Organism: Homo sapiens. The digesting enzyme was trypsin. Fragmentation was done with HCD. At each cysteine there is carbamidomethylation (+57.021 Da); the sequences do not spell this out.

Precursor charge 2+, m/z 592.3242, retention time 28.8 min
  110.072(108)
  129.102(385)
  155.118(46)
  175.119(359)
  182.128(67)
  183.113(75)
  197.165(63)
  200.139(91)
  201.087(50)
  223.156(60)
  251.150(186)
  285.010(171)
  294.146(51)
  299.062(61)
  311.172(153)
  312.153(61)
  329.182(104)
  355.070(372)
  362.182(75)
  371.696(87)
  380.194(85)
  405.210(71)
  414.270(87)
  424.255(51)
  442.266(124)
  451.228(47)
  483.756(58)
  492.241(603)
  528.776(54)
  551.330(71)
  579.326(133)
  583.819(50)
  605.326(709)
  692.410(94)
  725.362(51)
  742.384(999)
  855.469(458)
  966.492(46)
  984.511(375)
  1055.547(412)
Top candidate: KAELHLSTER 0.99
Formula: C50H86N16O17
Precursor mass error: -1.6 ppm
Share of listed intensity explained: 83%
Bonds covered: 8 of 9
Source protein: HAUS augmin-like complex subunit 1 (HAUS1, Q96CS2)
Residues: 163-172
Ion assignments: 110.072 [imm H], 175.119 [y1], 182.128 [b2-H2O], 183.113 [b2-NH3], 200.139 [b2], 201.087 [internal-AE], 223.156 [internal-LH-CO], 251.150 [internal-LH], 311.172 [b3-H2O], 312.153 [b3-NH3], 329.182 [b3], 362.182 [internal-ELH-H2O], 371.696 [y6²⁺], 380.194 [internal-ELH], 405.210 [y3], 414.270 [a4], 424.255 [b4-H2O], 442.266 [b4], 451.228 [internal-AELH], 483.756 [y8-H2O²⁺], 492.241 [y4], 551.330 [a5], 579.326 [b5], 605.326 [y5], 692.410 [b6], 725.362 [y6-NH3], 742.384 [y6], 855.469 [y7], 966.492 [y8-H2O], 984.511 [y8], 1055.547 [y9]